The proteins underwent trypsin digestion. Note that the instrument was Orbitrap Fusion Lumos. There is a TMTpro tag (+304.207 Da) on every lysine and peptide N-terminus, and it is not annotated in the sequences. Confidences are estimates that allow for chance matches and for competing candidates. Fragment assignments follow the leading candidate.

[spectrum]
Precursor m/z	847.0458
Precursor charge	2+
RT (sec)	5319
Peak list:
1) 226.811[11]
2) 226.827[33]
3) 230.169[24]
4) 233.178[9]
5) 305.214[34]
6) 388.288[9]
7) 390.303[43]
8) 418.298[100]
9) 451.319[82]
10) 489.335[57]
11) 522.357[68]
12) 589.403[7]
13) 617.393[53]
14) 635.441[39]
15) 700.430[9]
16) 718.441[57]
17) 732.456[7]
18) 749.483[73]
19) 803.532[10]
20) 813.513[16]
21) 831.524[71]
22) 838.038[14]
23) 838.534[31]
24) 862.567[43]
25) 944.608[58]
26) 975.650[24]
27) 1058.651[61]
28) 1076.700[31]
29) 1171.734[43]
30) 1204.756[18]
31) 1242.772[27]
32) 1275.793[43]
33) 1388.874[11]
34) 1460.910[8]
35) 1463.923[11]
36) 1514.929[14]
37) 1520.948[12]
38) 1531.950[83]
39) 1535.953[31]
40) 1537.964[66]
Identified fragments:
y1 +K	451.319
y2 +A	522.357
y3 +L	635.441
y4 +N	749.483
y5 +L	862.567
y6 +L	975.650
y7 +T	1076.700
y8 +Q	1204.756
y9 +A	1275.793
b1 +I	418.298
b2 +A	489.335
b3 +Q	617.393
b4 +T	718.441
b5 +L	831.524
b6 +L	944.608
b7 +N	1058.651
b8 +L	1171.734
b9 +A	1242.772
y4-NH3	732.456
b4-H2O	700.430
b5-H2O	813.513
a1	390.303
a3	589.403
a5	803.532
precursor-H2O^2	838.038
precursor-NH3^2	838.534
tag ion	305.214
Best hit: IAQTLLNLAK
Confidence in the match: secure, 99%
Mods: only the fixed ones
Calculated monoisotopic mass: 1692.0795 Da
Bonds covered: 9 of 9
Residues whose order the peaks leave open: none